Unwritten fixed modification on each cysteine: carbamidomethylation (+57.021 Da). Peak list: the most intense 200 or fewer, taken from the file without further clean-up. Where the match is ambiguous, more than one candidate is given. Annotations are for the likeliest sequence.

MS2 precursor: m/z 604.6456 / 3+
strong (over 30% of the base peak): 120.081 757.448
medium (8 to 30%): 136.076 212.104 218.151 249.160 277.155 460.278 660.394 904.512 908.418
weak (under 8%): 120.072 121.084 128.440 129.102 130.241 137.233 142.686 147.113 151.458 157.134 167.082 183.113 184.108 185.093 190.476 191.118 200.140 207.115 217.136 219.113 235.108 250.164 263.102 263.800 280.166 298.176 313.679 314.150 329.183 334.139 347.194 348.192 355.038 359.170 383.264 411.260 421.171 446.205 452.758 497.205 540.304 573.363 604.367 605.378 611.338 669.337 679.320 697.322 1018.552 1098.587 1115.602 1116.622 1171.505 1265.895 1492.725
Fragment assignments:
ion	m/z
y1 +K	147.113
y2 +A	218.151
y3 +E	347.194
y4 +L	460.278
y5 +L	573.363
y6 +S	660.394
y7 +P	757.448
y8 +F	904.512
y8^2+	452.758
y9 +N	1018.552
y10 +P	1115.602
b2 +IY	277.155
b3 +A	348.192
b6 +FDS	697.322
b8 +PN	908.418
y1-H2O	129.102
y2-H2O	200.140
y3-H2O	329.183
y10-NH3	1098.587
a2	249.160
SP-H2O internal	167.082
PN-CO internal	184.108
SP internal	185.093
AF-CO internal	191.118
YA-CO internal	207.115
PN internal	212.104
AF internal	219.113
YA internal	235.108
FD internal	263.102
PSL-H2O internal	280.166
PSL internal	298.176
AFD internal	334.139
PNF internal	359.170
PSLL internal	411.260
AFDS internal	421.171
SPNF internal	446.205
YAFD internal	497.205
PSLLE internal	540.304
PSLLEA internal	611.338
imm. F	120.081
imm. Y	136.076
imm. F iso1	121.084
a2 iso1	250.164
Best candidate: IYAFDSPNFPSLLEAK
P(correct): 99%
PTMs: none; Elemental formula: C86H126N18O25; Error: +0.5 ppm; Share of listed intensity explained: 90%; Bond coverage: 12 of 15; Stretches of unproven order: I1-Y2, F4-S6

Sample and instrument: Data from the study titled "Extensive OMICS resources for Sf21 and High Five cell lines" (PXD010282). Species listed for the study: Spodoptera frugiperda and Trichoplusia ni. The sample: strain: High Five; material: cells; extract: tryptic peptides, high pH reversed-phase prefractionated; method: MaxQuant Andromeda peak list, HCD FTMS. Cleavage enzyme: trypsin. Multiply charged fragments may be listed at their singly charged m/z, since the data were charge-deconvoluted.